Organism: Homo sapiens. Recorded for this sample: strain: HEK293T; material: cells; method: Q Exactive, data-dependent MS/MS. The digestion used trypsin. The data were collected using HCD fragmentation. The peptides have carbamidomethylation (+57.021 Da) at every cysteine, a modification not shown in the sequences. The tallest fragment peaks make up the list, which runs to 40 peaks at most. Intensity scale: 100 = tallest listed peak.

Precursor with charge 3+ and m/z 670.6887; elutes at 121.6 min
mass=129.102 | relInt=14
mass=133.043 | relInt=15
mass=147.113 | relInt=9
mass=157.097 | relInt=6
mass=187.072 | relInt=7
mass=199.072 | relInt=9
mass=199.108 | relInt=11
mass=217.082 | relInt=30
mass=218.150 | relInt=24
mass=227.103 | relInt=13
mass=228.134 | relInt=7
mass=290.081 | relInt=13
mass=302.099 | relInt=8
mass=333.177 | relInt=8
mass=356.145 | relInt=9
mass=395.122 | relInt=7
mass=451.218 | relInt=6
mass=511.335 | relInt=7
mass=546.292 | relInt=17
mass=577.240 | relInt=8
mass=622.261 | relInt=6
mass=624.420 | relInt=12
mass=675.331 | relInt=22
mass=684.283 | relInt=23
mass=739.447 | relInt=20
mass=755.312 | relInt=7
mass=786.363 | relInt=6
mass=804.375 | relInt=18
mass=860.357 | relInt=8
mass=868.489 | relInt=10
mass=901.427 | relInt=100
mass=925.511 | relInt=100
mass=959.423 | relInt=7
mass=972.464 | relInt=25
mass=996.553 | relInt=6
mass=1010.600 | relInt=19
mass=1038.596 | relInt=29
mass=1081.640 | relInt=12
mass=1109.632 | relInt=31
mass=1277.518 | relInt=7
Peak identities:
y1 +K 147.113
y2 +A 218.150
y3 +D 333.177
y6 +GGV 546.292
y7 +E 675.331
y8 +E 804.375
y9 +P 901.427
y9++ 451.218
y10 +A 972.464
b4 511.335
b5 +I 624.420
b6 +D 739.447
b7 +E 868.489
b8 +G 925.511
b9 +I 1038.596
b10 +A 1109.632
y1-H2O 129.102
y8-H2O 786.363
a9 1010.600
a10 1081.640
internal GV 157.097
internal EG 187.072
internal PE-CO 199.108
internal PE 227.103
internal DEG 302.099
internal PEE 356.145
Proposed sequence: IRQLIDEGIAPEEGGVDAK
P(correct): 99%
Modifications: none
Chemical formula: C86H144N24O31
Precursor mass error: +0.7 ppm
Share of listed intensity explained: 78%